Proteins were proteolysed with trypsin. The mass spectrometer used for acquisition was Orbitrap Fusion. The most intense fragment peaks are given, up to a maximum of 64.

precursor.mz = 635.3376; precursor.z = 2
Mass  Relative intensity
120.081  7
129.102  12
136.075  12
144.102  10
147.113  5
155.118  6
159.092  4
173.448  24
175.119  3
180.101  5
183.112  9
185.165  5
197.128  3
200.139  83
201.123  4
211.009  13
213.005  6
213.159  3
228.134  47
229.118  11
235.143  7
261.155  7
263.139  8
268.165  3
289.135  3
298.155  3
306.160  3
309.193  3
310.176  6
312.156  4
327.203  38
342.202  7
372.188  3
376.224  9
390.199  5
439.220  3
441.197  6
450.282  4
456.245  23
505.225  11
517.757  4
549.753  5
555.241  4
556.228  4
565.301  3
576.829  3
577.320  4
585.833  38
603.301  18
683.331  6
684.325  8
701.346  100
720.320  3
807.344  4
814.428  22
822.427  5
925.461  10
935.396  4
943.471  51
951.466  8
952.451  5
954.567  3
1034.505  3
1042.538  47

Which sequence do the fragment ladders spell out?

Precursor m/z 635.3376, charge 2+, neutral mass 1268.661 Da.

From the C-terminus, the y series, with water plus one proton (19.018) as its origin:
y1 147.113: +128.095 = K
y2 261.155: +114.042 = N
y3 390.199: +129.044 = E
y4 505.225: +115.026 = D
y6 701.346: +196.121 = perhaps P + V (order unknown)
y7 814.428: +113.082 = L/I
y8 943.471: +129.043 = E
y9 1042.538: +99.067 = V
End of the y ladder to MH+: 227.13 = perhaps A + R, or L/I + N, or Q + V (order unknown)

b series, N-terminal residue first, counted from a proton (1.007):
b2 228.134: +227.127 = perhaps A + R, or L/I + N, or Q + V (order unknown)
b3 327.203: +99.069 = V
b4 456.245: +129.042 = E

What the steps support is [227.127 Da]VEL[196.121 Da]DENK; they leave the rest open. L = Leu or Ile.

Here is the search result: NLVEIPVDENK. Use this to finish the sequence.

Gap 227.127 -> NL (227.127)
Gap 196.121 -> PV (196.121)
Calculated mass 1268.661 Da; observed 1268.661 Da.

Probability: 0.99
Annotation: 129.102: y1-H2O | 147.113: y1 | 185.165: internal-LV-CO | 197.128: internal-PV | 200.139: a2 | 201.123: internal-VE-CO | 213.159: internal-LV | 228.134: b2 | 229.118: internal-VE | 261.155: y2 | 309.193: b3-H2O | 310.176: b3-NH3 | 312.156: internal-PVD | 327.203: b3 | 342.202: internal-LVE | 372.188: y3-H2O | 390.199: y3 | 439.220: b4-NH3 | 441.197: internal-PVDE | 456.245: b4 | 505.225: y4 | 555.241: internal-PVDEN | 683.331: y6-H2O | 684.325: y6-NH3 | 701.346: y6 | 814.428: y7 | 925.461: y8-H2O | 943.471: y8 | 1042.538: y9